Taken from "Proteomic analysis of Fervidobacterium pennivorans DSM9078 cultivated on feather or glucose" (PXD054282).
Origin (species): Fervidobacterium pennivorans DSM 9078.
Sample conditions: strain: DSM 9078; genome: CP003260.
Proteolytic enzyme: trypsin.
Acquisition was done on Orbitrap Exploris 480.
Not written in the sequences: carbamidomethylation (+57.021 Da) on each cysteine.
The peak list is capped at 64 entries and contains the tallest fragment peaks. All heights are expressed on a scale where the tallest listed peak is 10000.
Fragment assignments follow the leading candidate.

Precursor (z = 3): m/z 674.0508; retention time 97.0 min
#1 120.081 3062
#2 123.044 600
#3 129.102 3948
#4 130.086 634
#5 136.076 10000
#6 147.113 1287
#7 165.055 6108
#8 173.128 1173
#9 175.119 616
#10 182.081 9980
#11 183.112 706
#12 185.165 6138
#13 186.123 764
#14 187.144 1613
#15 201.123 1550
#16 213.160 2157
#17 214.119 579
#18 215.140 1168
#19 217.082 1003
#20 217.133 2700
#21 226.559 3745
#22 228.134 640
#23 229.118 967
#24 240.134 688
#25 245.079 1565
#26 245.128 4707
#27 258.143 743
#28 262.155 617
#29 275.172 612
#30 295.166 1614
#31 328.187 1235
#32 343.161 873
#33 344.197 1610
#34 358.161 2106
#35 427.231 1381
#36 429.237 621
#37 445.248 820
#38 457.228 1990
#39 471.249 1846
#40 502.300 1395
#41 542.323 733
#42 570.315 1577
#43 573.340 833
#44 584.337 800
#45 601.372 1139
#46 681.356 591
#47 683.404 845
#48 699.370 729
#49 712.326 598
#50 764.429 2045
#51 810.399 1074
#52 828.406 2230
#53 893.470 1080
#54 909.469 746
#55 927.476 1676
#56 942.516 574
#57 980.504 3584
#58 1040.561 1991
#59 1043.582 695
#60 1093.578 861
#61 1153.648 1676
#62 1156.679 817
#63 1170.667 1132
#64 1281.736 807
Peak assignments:
Imm-Y 136.08
y1 182.08
a2 185.17
Imm-F 120.08
b2 213.16
int(DEL) 358.16
b9 1040.56
b4 457.23
int(DELL) 471.25
b10 1153.65
y2 295.17
int(PFV) 344.20
b5 570.32
b3 328.19
int(NDI) 343.16
b6 683.40
int(PFVT) 445.25
b11 1281.74
a4 429.24
First choice: LVDELLKNDIKPFVTLY - 99%
Modifications: none
Formula: C96H154N20O27
Calculated monoisotopic mass: 2019.1292 Da
Mass error: +0.7 ppm
Intensity explained: 45%
Backbone bonds with an ion: 10 of 16
From protein: Beta-glucosidase (Ferpe_0040, H9U9K9)
Protein's organism: Fervidobacterium pennivorans
Neutral mass: 2019.131 Da
Peptide ends: one end was not made by the enzyme
Residues the ladder does not order: L1-V2, K7-D9, P12-T15